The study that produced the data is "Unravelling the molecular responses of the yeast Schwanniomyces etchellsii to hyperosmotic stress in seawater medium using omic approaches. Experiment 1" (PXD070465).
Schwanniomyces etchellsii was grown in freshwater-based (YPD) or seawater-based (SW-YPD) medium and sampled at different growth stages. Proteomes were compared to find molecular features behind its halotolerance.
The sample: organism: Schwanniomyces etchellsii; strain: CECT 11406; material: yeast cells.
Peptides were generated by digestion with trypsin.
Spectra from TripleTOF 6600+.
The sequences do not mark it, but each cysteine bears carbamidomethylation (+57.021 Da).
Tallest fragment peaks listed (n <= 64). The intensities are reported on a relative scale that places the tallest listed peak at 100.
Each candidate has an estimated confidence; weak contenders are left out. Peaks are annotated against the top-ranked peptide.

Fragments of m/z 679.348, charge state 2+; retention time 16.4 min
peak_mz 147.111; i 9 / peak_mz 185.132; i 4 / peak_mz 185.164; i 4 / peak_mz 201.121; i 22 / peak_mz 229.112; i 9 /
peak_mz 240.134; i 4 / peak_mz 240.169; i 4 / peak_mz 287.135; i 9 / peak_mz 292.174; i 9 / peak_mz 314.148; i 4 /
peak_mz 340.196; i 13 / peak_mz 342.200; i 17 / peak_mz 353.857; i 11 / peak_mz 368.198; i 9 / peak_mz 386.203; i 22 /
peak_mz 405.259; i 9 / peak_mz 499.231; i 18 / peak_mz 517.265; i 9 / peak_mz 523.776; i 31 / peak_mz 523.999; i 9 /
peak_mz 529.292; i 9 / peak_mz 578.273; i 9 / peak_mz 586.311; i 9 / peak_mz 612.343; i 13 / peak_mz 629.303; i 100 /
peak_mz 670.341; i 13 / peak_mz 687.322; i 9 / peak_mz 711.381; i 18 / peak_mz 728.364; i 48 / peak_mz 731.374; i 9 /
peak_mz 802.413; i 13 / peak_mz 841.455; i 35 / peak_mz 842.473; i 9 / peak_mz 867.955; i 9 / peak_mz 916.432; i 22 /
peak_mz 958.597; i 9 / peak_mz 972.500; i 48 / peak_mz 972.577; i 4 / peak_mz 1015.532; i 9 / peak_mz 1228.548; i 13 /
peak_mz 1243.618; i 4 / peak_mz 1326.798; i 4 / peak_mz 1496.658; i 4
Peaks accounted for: 201.121: int(TV); 287.135: b4; 368.198: b5-H2O; 386.203: b5; 499.231: b6-H2O; 629.303: y6; 670.341: parent-H2O²⁺; 711.381: b8-H2O; 728.364: y7; 841.455: y8; 972.500: y9
Potential peptides:
  GGATVMIVGGPNER (prob. 0.90)
PTMs: none
Matched intensity: 53%
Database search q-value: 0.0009